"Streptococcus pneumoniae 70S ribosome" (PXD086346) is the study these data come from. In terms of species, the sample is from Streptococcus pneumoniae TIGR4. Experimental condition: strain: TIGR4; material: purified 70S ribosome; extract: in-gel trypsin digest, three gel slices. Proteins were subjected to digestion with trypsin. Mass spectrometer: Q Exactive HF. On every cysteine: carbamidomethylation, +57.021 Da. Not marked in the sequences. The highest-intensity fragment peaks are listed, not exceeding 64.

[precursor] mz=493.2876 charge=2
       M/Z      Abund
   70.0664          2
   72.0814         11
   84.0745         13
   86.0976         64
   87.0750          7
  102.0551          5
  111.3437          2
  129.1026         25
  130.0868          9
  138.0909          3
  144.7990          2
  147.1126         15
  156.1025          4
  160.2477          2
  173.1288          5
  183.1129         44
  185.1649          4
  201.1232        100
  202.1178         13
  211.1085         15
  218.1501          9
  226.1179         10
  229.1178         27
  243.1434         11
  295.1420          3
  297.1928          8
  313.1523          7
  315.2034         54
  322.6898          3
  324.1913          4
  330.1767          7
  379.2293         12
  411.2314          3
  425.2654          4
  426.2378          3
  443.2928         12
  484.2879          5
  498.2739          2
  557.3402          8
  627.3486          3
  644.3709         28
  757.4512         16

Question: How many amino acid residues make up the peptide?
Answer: The peptide has 9 residues.

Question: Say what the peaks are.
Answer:
immonium P 70.0664
immonium V 72.0814
immonium L/I 86.0976
a1 102.0551
y1-H2O 129.1026
y1-NH3 130.0868
y1 147.1126
a2 201.1232
b2-H2O 211.1085
y2 218.1501
b2 229.1178
int NK 243.1434
y3-H2O 297.1928
y3 315.2034
y6 2+ 322.6898
b3-H2O 324.1913
int SNK 330.1767
y7 2+ 379.2293
int NKPA 411.2314
y4 443.2928
prec-H2O 2+ 484.2879
y5 557.3402
y6-NH3 627.3486
y6 644.3709
y7 757.4512

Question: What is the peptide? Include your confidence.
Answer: EVLSNKPAK (0.99)